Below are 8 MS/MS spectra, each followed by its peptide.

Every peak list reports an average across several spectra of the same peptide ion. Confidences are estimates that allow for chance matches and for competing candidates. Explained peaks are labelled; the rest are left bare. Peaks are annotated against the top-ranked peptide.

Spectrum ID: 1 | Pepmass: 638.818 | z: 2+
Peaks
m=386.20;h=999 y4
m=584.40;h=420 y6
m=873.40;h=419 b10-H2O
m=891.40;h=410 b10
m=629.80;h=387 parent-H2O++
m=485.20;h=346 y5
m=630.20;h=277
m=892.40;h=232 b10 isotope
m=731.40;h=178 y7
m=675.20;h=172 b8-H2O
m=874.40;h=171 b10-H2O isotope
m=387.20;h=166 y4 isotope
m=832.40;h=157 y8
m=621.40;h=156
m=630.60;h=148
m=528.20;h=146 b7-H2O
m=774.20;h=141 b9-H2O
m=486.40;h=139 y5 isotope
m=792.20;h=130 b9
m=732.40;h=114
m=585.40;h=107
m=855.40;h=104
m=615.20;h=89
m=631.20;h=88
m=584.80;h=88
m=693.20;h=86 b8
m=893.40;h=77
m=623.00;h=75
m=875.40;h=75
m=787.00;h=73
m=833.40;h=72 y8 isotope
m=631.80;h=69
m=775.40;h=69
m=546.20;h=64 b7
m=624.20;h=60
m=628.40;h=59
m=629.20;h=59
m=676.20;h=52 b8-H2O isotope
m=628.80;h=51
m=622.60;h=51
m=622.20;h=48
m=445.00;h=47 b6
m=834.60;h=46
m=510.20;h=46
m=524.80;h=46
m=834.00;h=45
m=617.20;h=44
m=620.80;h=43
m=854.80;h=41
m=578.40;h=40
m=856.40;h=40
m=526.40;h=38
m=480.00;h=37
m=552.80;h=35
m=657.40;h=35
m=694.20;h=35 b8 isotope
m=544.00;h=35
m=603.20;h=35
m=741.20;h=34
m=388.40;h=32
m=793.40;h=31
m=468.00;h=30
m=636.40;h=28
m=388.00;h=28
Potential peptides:
- GDSGGATFVVPGGR (0.90)
Modifications: none
Bond coverage: 5 of 13

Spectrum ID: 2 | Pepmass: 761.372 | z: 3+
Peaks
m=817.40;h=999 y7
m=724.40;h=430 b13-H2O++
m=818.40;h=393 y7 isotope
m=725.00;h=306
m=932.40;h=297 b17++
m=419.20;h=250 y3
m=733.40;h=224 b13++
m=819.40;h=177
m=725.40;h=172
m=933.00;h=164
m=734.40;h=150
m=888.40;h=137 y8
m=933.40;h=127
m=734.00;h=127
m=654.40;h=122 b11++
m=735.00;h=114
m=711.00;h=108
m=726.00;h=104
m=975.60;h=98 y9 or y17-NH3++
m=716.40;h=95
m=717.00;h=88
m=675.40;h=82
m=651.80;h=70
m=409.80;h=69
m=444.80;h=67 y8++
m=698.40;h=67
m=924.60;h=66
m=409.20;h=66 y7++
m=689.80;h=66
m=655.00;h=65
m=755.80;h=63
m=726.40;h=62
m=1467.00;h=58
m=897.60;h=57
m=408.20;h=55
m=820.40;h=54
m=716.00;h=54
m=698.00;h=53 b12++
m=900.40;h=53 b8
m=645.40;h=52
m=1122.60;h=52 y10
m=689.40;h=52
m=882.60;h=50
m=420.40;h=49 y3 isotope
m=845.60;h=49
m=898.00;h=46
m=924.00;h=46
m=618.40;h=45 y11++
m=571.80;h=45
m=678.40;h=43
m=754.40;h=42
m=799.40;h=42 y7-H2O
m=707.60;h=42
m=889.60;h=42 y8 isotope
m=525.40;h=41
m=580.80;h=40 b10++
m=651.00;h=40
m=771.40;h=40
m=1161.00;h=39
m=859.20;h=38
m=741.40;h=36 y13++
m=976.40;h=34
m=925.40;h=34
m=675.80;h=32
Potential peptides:
- ESVKEDLVFIFSAPDDAPM[Oxidation]R (0.90)
Modifications: oxidation on M19
Bond coverage: 8 of 19

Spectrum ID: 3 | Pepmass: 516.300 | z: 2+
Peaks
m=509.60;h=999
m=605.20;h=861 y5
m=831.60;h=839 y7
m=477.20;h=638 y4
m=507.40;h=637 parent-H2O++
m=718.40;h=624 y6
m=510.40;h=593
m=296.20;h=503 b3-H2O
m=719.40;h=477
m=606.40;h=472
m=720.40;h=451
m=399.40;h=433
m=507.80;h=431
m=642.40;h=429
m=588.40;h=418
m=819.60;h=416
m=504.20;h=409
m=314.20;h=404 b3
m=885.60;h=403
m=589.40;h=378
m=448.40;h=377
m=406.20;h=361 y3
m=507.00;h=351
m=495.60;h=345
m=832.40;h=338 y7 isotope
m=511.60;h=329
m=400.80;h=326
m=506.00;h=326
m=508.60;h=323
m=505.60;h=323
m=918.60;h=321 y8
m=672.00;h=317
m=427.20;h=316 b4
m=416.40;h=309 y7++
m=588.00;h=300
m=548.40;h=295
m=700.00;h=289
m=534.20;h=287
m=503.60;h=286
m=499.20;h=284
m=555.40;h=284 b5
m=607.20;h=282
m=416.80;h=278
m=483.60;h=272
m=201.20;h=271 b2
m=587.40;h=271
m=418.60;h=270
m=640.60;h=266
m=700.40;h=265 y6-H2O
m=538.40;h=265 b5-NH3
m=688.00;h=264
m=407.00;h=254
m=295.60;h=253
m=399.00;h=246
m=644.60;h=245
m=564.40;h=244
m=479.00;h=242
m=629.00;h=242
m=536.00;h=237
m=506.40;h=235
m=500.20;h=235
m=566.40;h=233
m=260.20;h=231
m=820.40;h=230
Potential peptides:
- ISLLQAMQK (0.99)
Modifications: none
Bond coverage: 6 of 8

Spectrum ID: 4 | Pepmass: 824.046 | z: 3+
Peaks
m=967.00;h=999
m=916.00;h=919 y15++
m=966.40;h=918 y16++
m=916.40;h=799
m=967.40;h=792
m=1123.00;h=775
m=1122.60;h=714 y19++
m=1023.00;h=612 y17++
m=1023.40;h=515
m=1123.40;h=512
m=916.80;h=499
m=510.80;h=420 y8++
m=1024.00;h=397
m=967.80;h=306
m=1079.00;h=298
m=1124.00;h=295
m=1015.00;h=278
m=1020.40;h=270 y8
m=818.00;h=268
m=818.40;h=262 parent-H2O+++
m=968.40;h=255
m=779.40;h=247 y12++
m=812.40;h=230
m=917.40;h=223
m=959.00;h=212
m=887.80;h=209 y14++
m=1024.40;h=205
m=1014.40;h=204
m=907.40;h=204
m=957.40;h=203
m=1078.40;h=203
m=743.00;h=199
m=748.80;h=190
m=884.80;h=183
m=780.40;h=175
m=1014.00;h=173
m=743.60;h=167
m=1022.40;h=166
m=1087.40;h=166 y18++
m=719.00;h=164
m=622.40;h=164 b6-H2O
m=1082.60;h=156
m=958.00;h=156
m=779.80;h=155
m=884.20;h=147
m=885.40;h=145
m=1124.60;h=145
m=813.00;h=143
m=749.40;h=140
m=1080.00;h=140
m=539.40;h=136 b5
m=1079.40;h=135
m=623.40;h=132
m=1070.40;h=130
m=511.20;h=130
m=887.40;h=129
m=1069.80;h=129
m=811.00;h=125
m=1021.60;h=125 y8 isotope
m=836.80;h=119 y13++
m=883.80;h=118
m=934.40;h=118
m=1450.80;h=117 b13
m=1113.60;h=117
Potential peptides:
- ILAQLTGTDFM[Oxidation]QDPDDENM[Oxidation]KR (0.90)
Modifications: oxidation on M11 and oxidation on M19
Bond coverage: 9 of 20

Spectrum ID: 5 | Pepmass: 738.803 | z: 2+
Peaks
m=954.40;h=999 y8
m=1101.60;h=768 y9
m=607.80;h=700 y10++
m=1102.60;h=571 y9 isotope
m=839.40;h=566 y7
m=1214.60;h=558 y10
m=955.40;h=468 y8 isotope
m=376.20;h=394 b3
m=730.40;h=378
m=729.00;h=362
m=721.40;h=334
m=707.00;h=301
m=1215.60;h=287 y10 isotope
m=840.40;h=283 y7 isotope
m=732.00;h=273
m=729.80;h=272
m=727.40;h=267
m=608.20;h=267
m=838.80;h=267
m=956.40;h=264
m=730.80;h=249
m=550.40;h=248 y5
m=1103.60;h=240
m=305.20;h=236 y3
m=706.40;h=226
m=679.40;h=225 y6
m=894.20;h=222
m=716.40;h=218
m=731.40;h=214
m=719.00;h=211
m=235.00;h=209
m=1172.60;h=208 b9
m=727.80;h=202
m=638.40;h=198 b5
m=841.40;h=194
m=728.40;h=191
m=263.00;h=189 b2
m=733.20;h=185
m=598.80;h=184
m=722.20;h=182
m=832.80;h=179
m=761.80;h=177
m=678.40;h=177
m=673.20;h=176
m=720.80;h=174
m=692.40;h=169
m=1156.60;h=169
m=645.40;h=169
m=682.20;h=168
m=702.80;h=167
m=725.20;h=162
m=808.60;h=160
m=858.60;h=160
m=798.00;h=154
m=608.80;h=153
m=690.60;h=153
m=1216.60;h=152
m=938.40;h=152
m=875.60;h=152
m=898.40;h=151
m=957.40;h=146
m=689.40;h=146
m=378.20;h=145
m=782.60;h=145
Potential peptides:
- MMLFDC[Carbamidomethyl]ENMTGK (0.99)
Modifications: carbamidomethylation on C6
Bond coverage: 7 of 11

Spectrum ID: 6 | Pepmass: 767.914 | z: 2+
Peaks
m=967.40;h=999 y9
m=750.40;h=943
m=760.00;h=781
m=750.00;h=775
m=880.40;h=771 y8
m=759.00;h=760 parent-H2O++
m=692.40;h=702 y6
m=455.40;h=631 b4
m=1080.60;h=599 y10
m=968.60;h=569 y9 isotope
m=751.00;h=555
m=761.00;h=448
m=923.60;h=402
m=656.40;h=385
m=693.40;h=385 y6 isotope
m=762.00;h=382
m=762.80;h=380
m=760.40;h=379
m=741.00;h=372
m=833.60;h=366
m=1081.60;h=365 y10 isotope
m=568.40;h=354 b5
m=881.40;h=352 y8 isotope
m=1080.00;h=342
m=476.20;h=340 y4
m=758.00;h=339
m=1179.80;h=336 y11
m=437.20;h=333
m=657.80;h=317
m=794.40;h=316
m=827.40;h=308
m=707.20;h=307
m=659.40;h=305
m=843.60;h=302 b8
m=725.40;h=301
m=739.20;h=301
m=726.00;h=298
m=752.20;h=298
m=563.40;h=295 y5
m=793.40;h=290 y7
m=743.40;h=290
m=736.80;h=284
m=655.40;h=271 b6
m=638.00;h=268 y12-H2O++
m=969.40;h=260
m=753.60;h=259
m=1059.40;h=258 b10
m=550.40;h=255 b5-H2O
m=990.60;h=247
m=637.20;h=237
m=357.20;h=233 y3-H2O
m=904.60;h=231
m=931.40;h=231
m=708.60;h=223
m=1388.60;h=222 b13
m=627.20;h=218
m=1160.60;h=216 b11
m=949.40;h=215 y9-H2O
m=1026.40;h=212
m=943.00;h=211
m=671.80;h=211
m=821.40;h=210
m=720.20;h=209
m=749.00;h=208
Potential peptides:
- ELIVLSSTESTEVK (0.99)
Modifications: none
Bond coverage: 10 of 13

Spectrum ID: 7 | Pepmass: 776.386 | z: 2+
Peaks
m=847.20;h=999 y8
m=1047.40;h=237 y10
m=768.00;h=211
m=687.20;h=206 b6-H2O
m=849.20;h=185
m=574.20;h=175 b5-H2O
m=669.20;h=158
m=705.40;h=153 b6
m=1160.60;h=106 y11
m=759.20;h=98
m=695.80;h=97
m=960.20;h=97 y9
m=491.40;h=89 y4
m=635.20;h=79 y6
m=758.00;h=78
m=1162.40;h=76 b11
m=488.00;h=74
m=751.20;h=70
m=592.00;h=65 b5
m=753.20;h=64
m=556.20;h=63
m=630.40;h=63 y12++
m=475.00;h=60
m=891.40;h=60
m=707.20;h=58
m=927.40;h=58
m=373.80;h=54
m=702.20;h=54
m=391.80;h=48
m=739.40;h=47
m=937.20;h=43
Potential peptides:
- EYVISLPDGSTQSR (0.99)
Modifications: none
Bond coverage: 8 of 13

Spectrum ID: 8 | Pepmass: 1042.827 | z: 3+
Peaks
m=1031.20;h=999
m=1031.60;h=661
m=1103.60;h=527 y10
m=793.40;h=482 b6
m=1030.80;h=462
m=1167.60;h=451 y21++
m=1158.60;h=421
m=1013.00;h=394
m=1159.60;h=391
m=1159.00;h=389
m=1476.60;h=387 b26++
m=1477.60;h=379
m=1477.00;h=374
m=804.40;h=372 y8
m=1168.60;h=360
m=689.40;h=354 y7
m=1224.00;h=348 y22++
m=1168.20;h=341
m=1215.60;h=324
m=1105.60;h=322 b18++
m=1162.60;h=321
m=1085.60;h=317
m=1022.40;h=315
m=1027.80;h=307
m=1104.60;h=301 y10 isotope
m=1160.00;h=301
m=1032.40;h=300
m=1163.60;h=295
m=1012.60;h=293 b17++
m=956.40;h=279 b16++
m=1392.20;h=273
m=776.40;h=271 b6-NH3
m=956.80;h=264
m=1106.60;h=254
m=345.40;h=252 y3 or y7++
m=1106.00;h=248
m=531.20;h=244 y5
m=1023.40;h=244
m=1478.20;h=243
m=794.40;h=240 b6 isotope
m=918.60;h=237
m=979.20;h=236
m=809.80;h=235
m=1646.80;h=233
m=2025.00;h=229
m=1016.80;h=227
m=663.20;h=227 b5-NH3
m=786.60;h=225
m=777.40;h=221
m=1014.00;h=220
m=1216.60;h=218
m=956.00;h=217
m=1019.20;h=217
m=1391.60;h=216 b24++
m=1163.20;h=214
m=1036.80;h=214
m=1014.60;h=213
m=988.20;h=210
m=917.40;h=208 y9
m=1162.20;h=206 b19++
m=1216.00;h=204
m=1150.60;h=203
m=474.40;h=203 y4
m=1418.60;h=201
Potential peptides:
- QQYMELPQGDQVQAMYIWIDGTGEGLR (0.90)
Modifications: none
Bond coverage: 11 of 26

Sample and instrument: The analysed material came from Danio rerio. MS2 fragmentation method: CID. Expect fragment mass errors of up to 0.5 m/z.